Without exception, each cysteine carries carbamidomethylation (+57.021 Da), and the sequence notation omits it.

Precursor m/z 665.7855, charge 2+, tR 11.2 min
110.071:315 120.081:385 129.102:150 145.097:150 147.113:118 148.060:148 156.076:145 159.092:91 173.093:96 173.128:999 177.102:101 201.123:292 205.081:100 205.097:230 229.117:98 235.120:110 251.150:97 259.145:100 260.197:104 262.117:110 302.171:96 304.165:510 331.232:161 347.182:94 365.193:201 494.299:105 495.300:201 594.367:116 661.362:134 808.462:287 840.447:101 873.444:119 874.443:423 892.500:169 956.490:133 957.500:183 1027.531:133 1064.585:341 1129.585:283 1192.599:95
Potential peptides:
1. EKEAEMFNFGE (confidence 60%)
Fragment annotation:
imm F 120.081
y1 148.060
y2 205.081

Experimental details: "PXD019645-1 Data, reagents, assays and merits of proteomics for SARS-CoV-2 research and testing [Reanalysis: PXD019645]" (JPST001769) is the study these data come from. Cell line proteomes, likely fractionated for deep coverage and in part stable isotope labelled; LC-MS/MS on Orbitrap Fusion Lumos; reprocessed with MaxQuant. Protease used: trypsin. Instrument: Orbitrap Fusion Lumos.